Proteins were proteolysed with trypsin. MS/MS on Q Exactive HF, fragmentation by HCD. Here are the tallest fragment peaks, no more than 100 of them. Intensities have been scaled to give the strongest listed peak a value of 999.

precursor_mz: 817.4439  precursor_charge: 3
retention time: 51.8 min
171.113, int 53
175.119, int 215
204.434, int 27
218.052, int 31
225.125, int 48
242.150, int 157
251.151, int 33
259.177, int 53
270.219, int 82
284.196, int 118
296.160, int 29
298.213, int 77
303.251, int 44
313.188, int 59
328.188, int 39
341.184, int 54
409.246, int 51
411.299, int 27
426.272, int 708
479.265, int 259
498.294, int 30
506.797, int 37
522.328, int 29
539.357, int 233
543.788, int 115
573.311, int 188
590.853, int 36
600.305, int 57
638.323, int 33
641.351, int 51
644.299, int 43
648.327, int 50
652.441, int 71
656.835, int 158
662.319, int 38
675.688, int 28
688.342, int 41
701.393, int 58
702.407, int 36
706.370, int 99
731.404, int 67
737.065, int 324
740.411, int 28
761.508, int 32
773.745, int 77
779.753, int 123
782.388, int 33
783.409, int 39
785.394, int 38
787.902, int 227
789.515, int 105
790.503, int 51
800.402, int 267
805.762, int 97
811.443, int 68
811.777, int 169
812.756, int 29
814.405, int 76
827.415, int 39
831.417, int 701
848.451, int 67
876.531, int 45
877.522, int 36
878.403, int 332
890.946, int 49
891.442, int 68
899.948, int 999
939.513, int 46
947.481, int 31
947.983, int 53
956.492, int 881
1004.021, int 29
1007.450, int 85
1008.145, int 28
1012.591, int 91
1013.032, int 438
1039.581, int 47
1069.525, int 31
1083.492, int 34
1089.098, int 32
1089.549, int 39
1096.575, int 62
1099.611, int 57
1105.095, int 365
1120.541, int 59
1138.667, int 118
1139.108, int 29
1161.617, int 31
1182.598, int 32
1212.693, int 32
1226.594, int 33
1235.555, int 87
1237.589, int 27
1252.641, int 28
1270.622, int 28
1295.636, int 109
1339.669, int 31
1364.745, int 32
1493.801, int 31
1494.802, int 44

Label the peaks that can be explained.
899.948: y15(2+) | 956.492: y16(2+) | 426.272: b3 | 831.417: y14(2+) | 1013.032: y17(2+) | 1105.095: y18(2+) | 737.065: y18(3+) | 479.265: y8(2+) | 539.357: b4 | 787.902: y13(2+) | 175.119: y1 | 573.311: y5 | 811.777: precursor-NH3(3+) | 656.835: y11(2+) | 242.150: b2 | 779.753: y19(3+) | 1138.667: b9 | 543.788: y9(2+) | 1295.636: y11-NH3 | 706.370: y12(2+) | 270.219: internal-K(prop)I-CO | 298.213: internal-K(prop)I | 652.441: b5 | 811.443: precursor-H2O(3+) | 891.442: y15-NH3(2+) | 1096.575: y18-NH3(2+) | 313.188: internal-QK(prop) | 947.983: y16-NH3(2+) | 409.246: b3-NH3 | 648.327: y11-NH3(2+) | 890.946: y15-H2O(2+) | 225.125: b2-NH3 | 939.513: b15(2+) | 876.531: b7 | 1494.802: b12 M+1 | 688.342: y6 | 827.415: y7-NH3 | 251.151: internal-LH | 1493.801: b12 | 947.481: y16-H2O(2+) | 522.328: b4-NH3 | 1004.021: y17-H2O(2+) | 675.688: y17(3+) | 411.299: internal-K(prop)IL

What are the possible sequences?
LQK(prop)ILHSYVPEEIRDGNQVR (confidence 90%)